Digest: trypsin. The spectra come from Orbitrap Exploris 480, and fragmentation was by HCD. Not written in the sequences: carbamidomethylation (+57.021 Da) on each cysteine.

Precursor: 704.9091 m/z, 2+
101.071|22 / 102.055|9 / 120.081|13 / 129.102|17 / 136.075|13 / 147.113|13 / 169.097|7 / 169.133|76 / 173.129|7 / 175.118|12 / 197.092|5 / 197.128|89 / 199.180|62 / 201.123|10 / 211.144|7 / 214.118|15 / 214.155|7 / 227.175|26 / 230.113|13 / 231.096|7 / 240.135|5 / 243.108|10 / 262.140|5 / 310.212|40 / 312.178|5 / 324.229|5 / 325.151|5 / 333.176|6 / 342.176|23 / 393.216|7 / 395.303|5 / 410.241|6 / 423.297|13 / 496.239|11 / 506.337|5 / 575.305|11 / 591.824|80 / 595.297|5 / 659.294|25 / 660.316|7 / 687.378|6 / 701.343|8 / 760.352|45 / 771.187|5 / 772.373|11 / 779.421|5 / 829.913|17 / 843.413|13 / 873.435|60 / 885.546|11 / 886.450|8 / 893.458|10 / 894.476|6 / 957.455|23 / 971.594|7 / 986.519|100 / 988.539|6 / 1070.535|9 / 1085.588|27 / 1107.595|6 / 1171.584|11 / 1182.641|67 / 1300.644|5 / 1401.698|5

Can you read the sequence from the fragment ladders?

The precursor appears at m/z 704.9091 with charge 2+; its neutral mass is 1407.804 Da.

y ladder as read from the C-terminus, with water plus a proton (19.018) as the base:
y1 147.113: +128.095 = K
y2 262.140: +115.027 = D
y3 333.176: +71.036 = A
y4 496.239: +163.063 = Y
y6 760.352: +264.113 = possibly T + Y (order not shown)
y7 873.435: +113.083 = L/I
y8 986.519: +113.084 = L/I
y9 1085.588: +99.069 = V
y10 1182.641: +97.053 = P
From the final y ion to the full peptide (MH+): 226.17 = possibly L/I + L/I

b series, N-terminal end first, starting from the mass of a proton (1.007):
b2 227.175: +226.168 = possibly L/I + L/I
b3 324.229: +97.054 = P
b4 423.297: +99.068 = V

Combined: <gap 226.168>PVLL<gap 264.113>YADK. These steps give only the mass of each gap. Any L could be I.

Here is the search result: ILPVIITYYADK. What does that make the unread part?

Gap 226.168 -> IL (226.168)
Gap 264.113 -> TY (264.111)
Total: 1407.801 Da calculated, 1407.804 Da from the precursor.

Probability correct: 99%
Explained peaks: 129.10 y1-H2O, 136.08 Imm-Y, 147.11 y1, 169.13 internal-PV-CO, 197.13 internal-PV, 199.18 a2, 211.14 internal-LP, 227.18 b2, 262.14 y2, 310.21 internal-LPV, 324.23 b3, 333.18 y3, 395.30 a4, 423.30 b4, 496.24 y4, 591.82 y10²⁺, 760.35 y6, 873.44 y7, 986.52 y8, 1085.59 y9, 1182.64 y10
Likely co-fragmented peptide: VNQIGSLTETLNAIEM[Oxidation]AHR, charge 3, m/z 705.03; its peaks: 175.12 y1, 214.12 b2, 312.18 y2, 342.18 b3, 659.29 y5, 772.37 y6, 843.41 y7, 957.46 y8, 1070.54 y9, 1171.58 y10